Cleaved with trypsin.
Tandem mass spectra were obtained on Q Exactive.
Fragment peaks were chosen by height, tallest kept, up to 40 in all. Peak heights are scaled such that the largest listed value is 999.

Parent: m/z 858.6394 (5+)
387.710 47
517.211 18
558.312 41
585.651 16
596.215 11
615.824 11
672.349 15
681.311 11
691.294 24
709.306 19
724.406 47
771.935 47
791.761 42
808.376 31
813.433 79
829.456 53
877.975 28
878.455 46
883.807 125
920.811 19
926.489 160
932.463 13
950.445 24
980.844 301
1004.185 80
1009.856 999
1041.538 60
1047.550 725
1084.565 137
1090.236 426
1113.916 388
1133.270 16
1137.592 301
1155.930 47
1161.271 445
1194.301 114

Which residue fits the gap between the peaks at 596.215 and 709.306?
Subtraction gives 113.091, which matches the residue mass of leucine or isoleucine (L/I) (113.084).

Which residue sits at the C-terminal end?
That is arginine (R).

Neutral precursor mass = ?
Computed: 4288.161 Da. Method: (m/z − 1.00728) × 5.

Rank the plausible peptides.
YTDESLVAAAQLSYQYISDRFLPDKAIDLIDEAGSRVR, 99%

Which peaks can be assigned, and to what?
387.710 y7^2, 558.312 y10^2, 585.651 y16^3, 596.215 b5, 615.824 y11^2, 681.311 a6, 691.294 b6-18, 709.306 b6, 724.406 y19^3, 771.935 y14^2, 791.761 y21^3, 808.376 b7, 829.456 y15^2, 877.975 y16^2, 883.807 y23^3, 926.489 y24^3, 950.445 b9, 980.844 y25^3, 1009.856 y26^3, 1047.550 y27^3, 1090.236 y28^3, 1113.916 y29^3, 1137.592 y30^3, 1161.271 y31^3, 1194.301 y32^3